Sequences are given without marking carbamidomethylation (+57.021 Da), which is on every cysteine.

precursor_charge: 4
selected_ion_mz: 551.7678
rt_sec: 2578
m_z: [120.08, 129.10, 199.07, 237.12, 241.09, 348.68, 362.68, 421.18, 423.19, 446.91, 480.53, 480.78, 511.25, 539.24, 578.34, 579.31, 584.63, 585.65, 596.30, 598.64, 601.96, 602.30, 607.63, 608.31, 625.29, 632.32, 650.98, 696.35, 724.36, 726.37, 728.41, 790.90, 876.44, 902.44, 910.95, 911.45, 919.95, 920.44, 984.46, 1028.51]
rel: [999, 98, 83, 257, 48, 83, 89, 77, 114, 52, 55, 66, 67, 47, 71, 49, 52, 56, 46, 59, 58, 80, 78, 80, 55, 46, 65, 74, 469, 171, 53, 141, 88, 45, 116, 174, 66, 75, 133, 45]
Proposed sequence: GKGMHGGVPGGKQFIENGSEFA 90%
Molecular formula: C96H146N28O30S
Theoretical neutral mass: 2203.0480 Da
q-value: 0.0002
From protein: Extracellular glycoprotein lacritin (LACRT, Q9GZZ8)
Protein positions: 103-124
Species: Homo sapiens
Measured neutral mass: 2203.042 Da
Residues whose order the peaks leave open: G1-H5, P9-Q13, F14-I15, N17-G18, F21-A22
Assignments: immonium F (120.08), b8 (724.36), y2 (237.12), b19-NH3²⁺ (911.45), b15²⁺ (726.37), b16²⁺ (790.90), b20²⁺ (984.46), b19-H2O²⁺ (910.95), b8²⁺ (362.68), b18²⁺ (876.44), b5 (511.25), b19²⁺ (919.95), b7 (625.29), b18³⁺ (584.63), b13²⁺ (596.30)

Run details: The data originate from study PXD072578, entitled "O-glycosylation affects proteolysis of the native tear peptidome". The sample was prepared from Homo sapiens. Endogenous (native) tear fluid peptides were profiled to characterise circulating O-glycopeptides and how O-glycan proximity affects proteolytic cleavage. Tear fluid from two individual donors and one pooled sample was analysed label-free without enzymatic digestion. Conditions of this sample: material: tear fluid; extract: endogenous peptides (10 kDa filtrate). Digestion protocol: none (no protease). Fragmentation was carried out by HCD, with Orbitrap Eclipse as the instrument.